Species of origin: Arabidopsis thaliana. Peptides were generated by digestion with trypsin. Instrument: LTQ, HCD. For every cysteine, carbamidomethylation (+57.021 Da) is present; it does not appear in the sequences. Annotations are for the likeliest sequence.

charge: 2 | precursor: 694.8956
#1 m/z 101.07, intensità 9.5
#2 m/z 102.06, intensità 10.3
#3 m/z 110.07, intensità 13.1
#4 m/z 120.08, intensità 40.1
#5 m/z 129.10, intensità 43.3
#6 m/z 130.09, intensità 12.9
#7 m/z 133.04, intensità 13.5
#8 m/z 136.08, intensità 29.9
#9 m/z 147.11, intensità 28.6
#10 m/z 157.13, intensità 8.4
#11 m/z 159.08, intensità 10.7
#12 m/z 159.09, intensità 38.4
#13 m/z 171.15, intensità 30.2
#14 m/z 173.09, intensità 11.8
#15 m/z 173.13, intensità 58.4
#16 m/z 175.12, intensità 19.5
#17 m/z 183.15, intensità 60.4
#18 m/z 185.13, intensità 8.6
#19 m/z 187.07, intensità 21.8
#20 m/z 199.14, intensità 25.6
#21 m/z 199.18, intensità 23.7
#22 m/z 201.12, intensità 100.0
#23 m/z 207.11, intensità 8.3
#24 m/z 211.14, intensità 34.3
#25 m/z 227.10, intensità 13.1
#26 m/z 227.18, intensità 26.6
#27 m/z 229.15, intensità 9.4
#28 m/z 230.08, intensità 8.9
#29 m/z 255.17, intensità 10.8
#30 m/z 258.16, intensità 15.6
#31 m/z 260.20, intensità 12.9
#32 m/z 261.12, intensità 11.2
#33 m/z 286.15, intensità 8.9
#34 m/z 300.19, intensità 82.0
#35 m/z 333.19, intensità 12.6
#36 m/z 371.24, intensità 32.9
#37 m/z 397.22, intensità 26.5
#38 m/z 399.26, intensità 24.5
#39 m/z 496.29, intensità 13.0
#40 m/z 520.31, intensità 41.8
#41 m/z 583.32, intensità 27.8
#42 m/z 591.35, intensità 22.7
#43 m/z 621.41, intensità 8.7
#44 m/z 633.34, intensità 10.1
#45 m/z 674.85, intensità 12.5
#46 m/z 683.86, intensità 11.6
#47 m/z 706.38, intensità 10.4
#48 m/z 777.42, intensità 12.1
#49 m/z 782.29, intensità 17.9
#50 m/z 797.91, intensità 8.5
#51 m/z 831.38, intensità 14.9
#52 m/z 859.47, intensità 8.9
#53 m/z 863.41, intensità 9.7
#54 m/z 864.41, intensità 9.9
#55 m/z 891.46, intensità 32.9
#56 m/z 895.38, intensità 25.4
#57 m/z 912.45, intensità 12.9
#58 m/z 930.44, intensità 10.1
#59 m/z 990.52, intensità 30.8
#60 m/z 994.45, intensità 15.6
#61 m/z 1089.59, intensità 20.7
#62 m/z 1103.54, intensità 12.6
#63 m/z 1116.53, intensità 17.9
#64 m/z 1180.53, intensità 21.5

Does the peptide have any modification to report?
No, none.

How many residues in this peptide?
The peptide is 13 residues long.

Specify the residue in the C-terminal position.
Lysine (K)

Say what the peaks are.
y1 = 147.11; y2 = 260.20; y4 = 520.31; y5 = 591.35; y6 = 706.38; y7 = 777.42; y8 = 891.46; y9 = 990.52; y10 = 1089.59; b2 = 201.12; b3 = 300.19; b4 = 399.26; y1-18 = 129.10; y1-17 = 130.09; a2 = 173.13; immonium Y = 136.08

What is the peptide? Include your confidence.
SLVVVNADAPYIK [confident]

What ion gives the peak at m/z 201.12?
The identity of the m/z 201.12 peak is b2: the first 2 residues (SL), charge 1+.

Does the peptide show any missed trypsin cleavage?
No, none.